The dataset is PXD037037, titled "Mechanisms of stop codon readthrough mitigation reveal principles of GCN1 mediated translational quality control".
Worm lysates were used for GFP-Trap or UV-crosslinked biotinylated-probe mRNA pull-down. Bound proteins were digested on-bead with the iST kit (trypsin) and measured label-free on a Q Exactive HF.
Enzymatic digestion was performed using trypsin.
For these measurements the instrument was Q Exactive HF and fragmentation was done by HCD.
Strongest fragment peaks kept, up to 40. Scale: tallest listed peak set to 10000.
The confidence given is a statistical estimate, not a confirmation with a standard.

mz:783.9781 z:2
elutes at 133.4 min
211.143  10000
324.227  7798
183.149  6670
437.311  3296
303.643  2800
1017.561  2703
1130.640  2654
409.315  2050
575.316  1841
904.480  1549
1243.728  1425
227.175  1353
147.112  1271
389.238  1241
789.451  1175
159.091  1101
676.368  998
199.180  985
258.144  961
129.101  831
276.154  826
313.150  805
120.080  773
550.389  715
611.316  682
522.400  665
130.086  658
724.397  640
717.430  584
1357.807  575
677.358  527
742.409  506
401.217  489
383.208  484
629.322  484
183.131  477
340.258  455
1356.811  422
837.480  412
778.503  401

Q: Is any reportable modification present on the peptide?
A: Negative.

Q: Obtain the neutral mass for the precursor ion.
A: M = (m/z − 1.00728) × 2 = 1565.942 Da.

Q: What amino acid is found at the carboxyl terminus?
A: Lysine (K)

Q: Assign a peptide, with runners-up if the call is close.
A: LPLLLLDLTWLEK
Probability: 99%

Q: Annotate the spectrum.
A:
- 211.14: b2
- 324.23: b3
- 183.15: a2
- 437.31: b4
- 1017.56: y8
- 1130.64: y9
- 409.32: a4
- 575.32: y4
- 904.48: y7
- 1243.73: y10
- 227.18: internal LL
- 147.11: y1
- 389.24: y3
- 789.45: y6
- 159.09: immonium W
- 676.37: y5
- 199.18: internal LL-CO
- 258.14: y2-H2O
- 129.10: y1-H2O
- 276.15: y2
- 550.39: b5
- 522.40: a5
- 130.09: y1-NH3
- 1357.81: y11 13C
- 401.22: internal LTW
- 383.21: internal LTW-H2O
- 340.26: internal LLL
- 1356.81: y11
- 778.50: b7

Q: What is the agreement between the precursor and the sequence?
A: Theory gives m/z 783.9789; the error is then -1.0 ppm.